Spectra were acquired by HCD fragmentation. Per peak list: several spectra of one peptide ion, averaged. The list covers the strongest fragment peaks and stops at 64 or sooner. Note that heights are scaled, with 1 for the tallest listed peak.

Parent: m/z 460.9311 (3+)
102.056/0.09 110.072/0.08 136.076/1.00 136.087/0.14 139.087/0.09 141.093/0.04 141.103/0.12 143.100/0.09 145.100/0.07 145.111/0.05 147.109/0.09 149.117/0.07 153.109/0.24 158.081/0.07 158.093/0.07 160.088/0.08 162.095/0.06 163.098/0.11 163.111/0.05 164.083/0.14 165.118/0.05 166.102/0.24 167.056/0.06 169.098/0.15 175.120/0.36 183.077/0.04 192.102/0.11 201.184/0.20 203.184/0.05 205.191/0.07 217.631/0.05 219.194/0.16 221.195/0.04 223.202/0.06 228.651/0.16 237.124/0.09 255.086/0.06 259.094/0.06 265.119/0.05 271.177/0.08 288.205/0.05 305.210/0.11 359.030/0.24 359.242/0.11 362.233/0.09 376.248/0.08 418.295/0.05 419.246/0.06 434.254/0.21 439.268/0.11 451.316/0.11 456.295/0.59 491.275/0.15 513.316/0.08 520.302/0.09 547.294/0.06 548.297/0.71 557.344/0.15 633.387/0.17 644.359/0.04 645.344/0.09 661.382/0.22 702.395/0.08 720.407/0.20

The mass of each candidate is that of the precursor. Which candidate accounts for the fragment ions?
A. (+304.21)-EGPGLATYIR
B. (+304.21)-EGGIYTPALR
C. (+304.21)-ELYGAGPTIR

B.

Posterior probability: 99%
Labelled peaks: 102.06 is imm E, 136.08 is imm Y, 141.10 is int(PA-CO), 158.09 is y1-NH3, 169.10 is int(PA), 175.12 is y1, 228.65 is y4 2+, 237.12 is int(YT-CO), 265.12 is int(YT), 271.18 is y2-NH3, 288.21 is y2, 305.21 is tag ion, 359.24 is y3, 434.25 is b1, 439.27 is y4-NH3, 456.30 is y4, 491.28 is b2, 520.30 is a3, 548.30 is b3, 557.34 is y5, 633.39 is a4, 661.38 is b4, 702.40 is y6-H2O, 720.41 is y6